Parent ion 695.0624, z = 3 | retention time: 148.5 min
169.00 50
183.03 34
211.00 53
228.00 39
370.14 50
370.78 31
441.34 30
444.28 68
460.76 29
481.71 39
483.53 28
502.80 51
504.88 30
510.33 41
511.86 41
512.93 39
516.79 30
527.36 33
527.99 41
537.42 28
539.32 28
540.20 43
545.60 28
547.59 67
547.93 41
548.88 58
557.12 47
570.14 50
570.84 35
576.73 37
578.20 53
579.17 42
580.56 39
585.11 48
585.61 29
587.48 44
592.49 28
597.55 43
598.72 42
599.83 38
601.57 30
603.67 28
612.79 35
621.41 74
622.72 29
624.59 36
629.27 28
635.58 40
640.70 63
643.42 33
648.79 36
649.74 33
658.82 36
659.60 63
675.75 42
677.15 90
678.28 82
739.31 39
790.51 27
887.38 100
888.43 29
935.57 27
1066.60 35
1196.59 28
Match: VQAGLAQAPVFNPIVGNFLK - fairly high
Modified residues: none; Error: +1.3 ppm; Matched intensity: 19%; Backbone bonds with an ion: 9 of 19; Protein: N-acetyl-gamma-glutamyl-phosphate reductase (argC1, Q0KF49); Protein positions: 187-206; Stretches of unproven order: V1-Q2, A3-A6, Q7-A8, F11-N12, G16-K20
Identified fragments: 887.38 (y8); 677.15 (y6); 578.20 (y5); 540.20 (b6); 739.31 (b8); 228.00 (b2); 624.59 (y11 2+); 888.43 (y8 isotope); 1196.59 (b12); 790.51 (y7); 935.57 (b10)

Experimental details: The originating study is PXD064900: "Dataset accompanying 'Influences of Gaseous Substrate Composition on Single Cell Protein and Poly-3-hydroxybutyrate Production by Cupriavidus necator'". Sample species: Cupriavidus necator H16. Cupriavidus necator was grown in bioreactors on different H2:CO2 gas ratios (1:1, 3:1, 8:1) to study single cell protein and PHB production. Cell pellets were sampled on days 0, 1 and 7 for label-free proteomics to compare protein expression across gas ratios and time. Sample conditions: strain: H16 (ATCC 17699); material: cell pellet; medium: defined minimal medium DSM 55 modified. Digested with trypsin. The measurements were made on Orbitrap Fusion Lumos. Fragment m/z values are accurate only to about 0.5.